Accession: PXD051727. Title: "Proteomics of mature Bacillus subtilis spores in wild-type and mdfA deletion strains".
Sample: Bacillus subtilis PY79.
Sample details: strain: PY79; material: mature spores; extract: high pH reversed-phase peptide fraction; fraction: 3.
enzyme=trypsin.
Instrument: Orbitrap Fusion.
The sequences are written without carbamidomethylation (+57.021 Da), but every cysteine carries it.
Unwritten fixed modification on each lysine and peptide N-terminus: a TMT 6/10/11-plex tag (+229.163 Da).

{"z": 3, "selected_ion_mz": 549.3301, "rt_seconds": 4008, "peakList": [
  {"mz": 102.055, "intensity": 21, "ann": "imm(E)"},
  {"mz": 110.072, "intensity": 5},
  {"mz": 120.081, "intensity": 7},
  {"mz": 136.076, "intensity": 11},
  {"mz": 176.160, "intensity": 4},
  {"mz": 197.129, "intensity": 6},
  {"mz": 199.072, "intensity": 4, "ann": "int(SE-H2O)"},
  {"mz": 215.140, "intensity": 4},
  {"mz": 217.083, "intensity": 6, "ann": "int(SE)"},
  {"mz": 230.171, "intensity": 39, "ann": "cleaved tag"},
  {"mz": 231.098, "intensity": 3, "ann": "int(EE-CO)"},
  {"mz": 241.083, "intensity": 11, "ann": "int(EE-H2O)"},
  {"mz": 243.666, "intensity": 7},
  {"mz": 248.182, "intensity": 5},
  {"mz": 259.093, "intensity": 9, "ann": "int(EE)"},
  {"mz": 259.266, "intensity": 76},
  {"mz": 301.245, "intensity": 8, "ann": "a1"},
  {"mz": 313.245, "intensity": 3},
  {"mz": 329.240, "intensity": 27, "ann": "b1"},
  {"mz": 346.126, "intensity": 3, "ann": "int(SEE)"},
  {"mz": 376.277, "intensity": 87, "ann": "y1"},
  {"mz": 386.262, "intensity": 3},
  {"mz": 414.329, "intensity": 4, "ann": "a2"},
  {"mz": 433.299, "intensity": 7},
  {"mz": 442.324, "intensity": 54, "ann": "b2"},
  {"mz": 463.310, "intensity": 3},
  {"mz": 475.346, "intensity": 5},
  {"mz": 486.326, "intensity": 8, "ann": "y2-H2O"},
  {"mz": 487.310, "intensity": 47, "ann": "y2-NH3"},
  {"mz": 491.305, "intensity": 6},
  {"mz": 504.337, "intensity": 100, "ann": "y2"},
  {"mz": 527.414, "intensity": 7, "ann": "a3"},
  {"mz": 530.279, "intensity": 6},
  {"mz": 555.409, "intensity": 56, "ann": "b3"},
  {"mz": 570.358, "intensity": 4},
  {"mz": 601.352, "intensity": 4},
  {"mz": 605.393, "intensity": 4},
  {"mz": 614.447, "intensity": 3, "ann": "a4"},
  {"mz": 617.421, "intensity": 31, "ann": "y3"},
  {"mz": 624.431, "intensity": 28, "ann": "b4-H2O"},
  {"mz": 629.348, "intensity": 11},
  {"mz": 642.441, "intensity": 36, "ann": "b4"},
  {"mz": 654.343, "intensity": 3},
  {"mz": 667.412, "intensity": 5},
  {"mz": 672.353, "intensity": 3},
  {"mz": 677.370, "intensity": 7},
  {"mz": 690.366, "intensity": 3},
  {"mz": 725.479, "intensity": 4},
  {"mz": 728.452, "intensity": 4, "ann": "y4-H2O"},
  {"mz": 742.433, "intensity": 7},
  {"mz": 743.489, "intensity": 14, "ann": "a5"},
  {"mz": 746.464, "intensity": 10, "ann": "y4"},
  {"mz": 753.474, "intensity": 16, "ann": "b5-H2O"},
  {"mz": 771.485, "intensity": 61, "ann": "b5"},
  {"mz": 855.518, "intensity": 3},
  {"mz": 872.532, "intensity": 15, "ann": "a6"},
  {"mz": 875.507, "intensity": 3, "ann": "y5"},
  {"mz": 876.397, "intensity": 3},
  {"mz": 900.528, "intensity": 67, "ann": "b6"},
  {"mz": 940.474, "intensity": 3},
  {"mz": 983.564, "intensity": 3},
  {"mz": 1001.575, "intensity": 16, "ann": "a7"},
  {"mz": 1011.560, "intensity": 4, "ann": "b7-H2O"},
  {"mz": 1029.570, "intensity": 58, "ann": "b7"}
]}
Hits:
- VLISEEEIQK | 0.99
Modified residues: only the fixed ones; Elemental formula: C68[13C]8H130N14[15N]2O23; Calculated mass: 1644.9704 Da; Intensity explained: 79%; Bond coverage: 9 of 9; Species: Bacillus subtilis; Order not fixed by the main ion series: none
Probable co-eluting peptide: GENVILLGEDK/3 at m/z 548.99, with 491.305 y2; 530.279 b3; 629.348 b4; 677.370 y4; 742.433 b5; 855.518 b6